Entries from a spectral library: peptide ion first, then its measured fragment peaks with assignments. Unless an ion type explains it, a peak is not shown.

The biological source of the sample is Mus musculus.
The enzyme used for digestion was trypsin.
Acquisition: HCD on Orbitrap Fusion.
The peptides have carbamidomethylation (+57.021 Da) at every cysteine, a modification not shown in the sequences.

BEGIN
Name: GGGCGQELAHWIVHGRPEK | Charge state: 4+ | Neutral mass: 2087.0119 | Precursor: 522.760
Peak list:
- 110.07 / 364 H immonium
- 115.05 / 570 b2
- 129.10 / 215 y1-18
- 133.04 / 507 C(cam) immonium
- 147.11 / 157 y1
- 159.09 / 142 W immonium
- 172.07 / 178 b3
- 186.09 / 356 GQ internal
- 190.06 / 190 GC-28 internal
- 218.06 / 290 GC internal
- 275.08 / 124 GGC internal
- 315.13 / 177 GQE internal
- 362.20 / 284 y6(2+)
- 411.73 / 114 y7(2+)
- 443.91 / 157 y11(3+)
- 479.99 / 402 y16(4+)
- 480.24 / 339 y16(4+) M+1
- 561.31 / 456 y9(2+)
- 629.84 / 489 y10(2+)
- 639.66 / 199 y16(3+)
- 639.99 / 346 y16(3+) M+1
- 665.36 / 669 y11(2+)
- 721.91 / 677 y12(2+)
- 723.39 / 790 y6
- 777.42 / 242 y13-18(2+)
- 777.92 / 256 y13-17(2+)
- 786.43 / 1000 y13(2+)
- 822.46 / 549 y7
- 841.93 / 156 y14-17(2+)
- 850.45 / 119 y14(2+)
- 878.97 / 567 y15(2+)
- 935.54 / 428 y8
- 1121.61 / 283 y9
END
ID confidence: confident

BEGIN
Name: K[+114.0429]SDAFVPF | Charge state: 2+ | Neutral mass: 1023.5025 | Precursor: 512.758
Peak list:
- 120.08 / 44 F immonium
- 166.09 / 12 y1
- 263.14 / 1000 y2
- 274.10 / 28 SDA internal
- 330.18 / 22 b2
- 334.14 / 22 DAF internal
- 421.17 / 25 SDAF internal
- 427.19 / 23 b3-18
- 445.20 / 29 b3
- 488.25 / 13 a4
- 498.23 / 20 b4-18
- 516.24 / 53 b4
- 635.31 / 33 a5
- 645.30 / 40 b5-18
- 663.31 / 165 b5
- 734.38 / 55 a6
- 744.37 / 53 b6-18
- 762.38 / 207 b6
END
ID confidence: confident

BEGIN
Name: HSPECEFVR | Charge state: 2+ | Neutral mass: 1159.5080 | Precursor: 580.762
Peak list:
- 110.07 / 425 H immonium
- 120.08 / 18 F immonium
- 175.12 / 61 y1
- 197.10 / 134 a2
- 225.10 / 420 b2
- 421.25 / 48 y3
- 468.72 / 78 y7(2+)
- 516.18 / 21 PECE internal
- 550.30 / 26 y4
- 571.76 / 227 p-18(2+)
- 663.24 / 19 PECEF internal
- 710.33 / 96 y5
- 839.37 / 80 y6
- 936.42 / 1000 y7
- 1005.45 / 36 y8-18
- 1023.46 / 354 y8
END
ID confidence: confident